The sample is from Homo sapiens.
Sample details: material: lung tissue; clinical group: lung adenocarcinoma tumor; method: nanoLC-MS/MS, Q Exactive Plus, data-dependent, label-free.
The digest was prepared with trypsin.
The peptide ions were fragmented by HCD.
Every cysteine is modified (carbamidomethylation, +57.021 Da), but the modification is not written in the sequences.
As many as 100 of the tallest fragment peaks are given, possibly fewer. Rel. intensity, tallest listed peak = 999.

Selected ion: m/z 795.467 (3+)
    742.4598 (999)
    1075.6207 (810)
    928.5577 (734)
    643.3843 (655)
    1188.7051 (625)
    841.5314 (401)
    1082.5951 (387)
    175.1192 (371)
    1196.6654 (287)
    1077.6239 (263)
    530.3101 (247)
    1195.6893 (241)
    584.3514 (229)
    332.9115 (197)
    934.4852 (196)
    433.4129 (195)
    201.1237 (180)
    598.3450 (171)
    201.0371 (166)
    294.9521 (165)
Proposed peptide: IRLDIQGTGQLLFSVVINQLR selected as M+1
Match probability: 90%
Formula: C107H183N31O30
Calculated monoisotopic mass: 2382.3747 Da
Explained intensity: 75%
Cleavages seen: 9 of 20
Protein: Polymeric immunoglobulin receptor (PIGR, P01833)
Taxon: Homo sapiens
Stretches of unproven order: I1-Q10, N18-L20
Matched peaks:
y1: 175.12
y4: 530.31
b11²⁺: 598.35
y5: 643.38
y6: 742.46
y7: 841.53
y8: 928.56
y9: 1075.62
b10: 1082.60
y10: 1188.71
b11: 1195.69